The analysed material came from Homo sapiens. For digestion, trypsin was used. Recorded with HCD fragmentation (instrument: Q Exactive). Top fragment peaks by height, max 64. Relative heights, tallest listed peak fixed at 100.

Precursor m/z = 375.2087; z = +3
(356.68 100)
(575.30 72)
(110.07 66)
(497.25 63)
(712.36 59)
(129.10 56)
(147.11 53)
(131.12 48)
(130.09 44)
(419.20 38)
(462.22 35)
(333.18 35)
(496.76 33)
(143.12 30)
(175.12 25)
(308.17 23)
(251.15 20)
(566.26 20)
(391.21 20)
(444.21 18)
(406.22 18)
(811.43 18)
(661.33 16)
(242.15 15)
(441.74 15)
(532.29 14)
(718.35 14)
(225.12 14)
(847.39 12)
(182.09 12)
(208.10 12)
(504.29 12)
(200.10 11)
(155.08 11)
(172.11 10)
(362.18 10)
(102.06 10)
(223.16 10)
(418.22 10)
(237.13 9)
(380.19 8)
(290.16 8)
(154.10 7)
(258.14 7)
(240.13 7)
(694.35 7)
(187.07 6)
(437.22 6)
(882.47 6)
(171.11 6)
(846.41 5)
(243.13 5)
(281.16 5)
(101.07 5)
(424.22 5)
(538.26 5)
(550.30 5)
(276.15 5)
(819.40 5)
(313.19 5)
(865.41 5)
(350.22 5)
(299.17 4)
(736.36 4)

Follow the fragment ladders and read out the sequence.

Precursor m/z = 375.2087, charge = 3+, neutral mass = 1122.604 Da.

Start at 19.018 (water plus a proton) and follow the y series from the C-terminus:
y1 147.11: +128.09 = K
y2 276.15: +129.04 = E
y3 333.18: +57.03 = G
y4 462.22: +129.04 = E
y5 575.30: +113.08 = L/I
y6 712.36: +137.06 = H
y7 811.43: +99.07 = V
y8 882.47: +71.04 = A
Last y ion to MH+: 241.14 = tentatively L/I + Q, order unknown

The b-ion series, read from the N-terminus, with a start of 1.007 (one proton):
b2 242.15: +241.14 = tentatively L/I + Q, order unknown
b3 313.19: +71.04 = A

Putting the steps together: {241.14}AVHLEGEK. This is not a full sequence. Any L could be I.

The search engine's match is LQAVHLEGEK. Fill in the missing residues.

241.14: LQ, 241.143 by calculation
The whole peptide comes to 1122.603 Da, against 1122.604 measured.

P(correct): 99%
Marked peaks: 101.07 imm. Q, 102.06 imm. E, 110.07 imm. H, 129.10 y1-H2O, 130.09 y1-NH3, 143.12 int AV-CO, 147.11 y1, 171.11 int AV, 172.11 int QA-CO, 187.07 int EG, 200.10 int QA, 223.16 int HL-CO, 225.12 b2-NH3, 237.13 int VH, 242.15 b2, 243.13 int LE, 251.15 int HL, 258.14 y2-H2O, 276.15 y2, 299.17 int QAV, 308.17 int AVH, 313.19 b3, 333.18 y3, 350.22 int VHL, 356.68 y6^2, 362.18 int HLE-H2O, 380.19 int HLE, 406.22 y7^2, 437.22 int HLEG, 441.74 y8^2, 444.21 y4-H2O, 462.22 y4, 496.76 y9-H2O^2, 497.25 y9-NH3^2, 532.29 b5-NH3, 575.30 y5, 694.35 y6-H2O, 712.36 y6, 811.43 y7, 882.47 y8